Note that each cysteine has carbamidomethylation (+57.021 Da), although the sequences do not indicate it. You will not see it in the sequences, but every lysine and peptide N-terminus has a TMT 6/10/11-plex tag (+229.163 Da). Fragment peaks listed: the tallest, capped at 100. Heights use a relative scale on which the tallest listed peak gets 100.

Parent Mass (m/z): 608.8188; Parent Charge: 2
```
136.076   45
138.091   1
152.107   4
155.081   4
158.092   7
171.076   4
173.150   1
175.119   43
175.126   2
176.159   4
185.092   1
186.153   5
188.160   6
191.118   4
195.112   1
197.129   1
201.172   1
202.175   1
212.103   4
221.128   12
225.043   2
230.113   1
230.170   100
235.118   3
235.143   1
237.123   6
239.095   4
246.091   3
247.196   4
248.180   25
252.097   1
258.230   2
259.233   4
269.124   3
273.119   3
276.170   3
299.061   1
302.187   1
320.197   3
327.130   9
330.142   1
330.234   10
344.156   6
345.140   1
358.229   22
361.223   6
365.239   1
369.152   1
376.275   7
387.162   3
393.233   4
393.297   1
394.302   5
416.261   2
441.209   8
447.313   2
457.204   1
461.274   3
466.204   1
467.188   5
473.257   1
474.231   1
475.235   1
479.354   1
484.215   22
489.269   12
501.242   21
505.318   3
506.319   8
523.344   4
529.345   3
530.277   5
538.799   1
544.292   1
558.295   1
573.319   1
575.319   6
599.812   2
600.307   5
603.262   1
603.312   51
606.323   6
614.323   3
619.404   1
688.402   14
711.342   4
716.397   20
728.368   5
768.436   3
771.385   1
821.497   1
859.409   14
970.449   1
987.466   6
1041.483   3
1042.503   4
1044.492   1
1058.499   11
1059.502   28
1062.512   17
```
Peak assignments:
| m/z | ion |
|---|---|
| 175.119 | y1+ +R |
| 501.242 | y5+ |
| 614.323 | y6+ +I |
| 728.368 | y7+ +N |
| 859.409 | y8+ +M |
| 358.229 | b1+ +Q |
| 489.269 | b2+ +M |
| 603.312 | b3+ +N |
| 716.397 | b4+ +I |
| 158.092 | y1-NH3+ |
| 273.119 | y2-NH3+ |
| 330.142 | y3-NH3+ |
| 387.162 | y4-NH3+ |
| 484.215 | y5-NH3+ |
| 711.342 | y7-NH3+ |
| 330.234 | a1+ |
| 461.274 | a2+ |
| 575.319 | a3+ |
| 688.402 | a4+ |
| 599.812 | p-H2O++ |
| 600.307 | p-NH3++ |
| 212.103 | internal PGG |
| 327.130 | internal PGGD |
| 230.170 | intact tag |
Sequence: QMNIPGGDR
P(correct): 0.99
PTMs: only the fixed ones
Chemical formula: C47[13C]4H86N15[15N]O16S
Precursor error: -0.2 ppm
Intensity explained: 53%
Backbone bonds with an ion: 5 of 8
Source protein: Testin (TES, Q9UGI8)
Stretches of unproven order: P5-D8

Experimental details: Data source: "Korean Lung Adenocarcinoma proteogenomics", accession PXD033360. This one is from Homo sapiens. The sample: material: lung tissue; clinical group: never-smoker lung adenocarcinoma without EGFR or ALK alteration; extract: tryptic peptides, high-pH reversed-phase fraction, global proteome; fraction: 11. The protease here was trypsin. Acquisition: HCD on Q Exactive.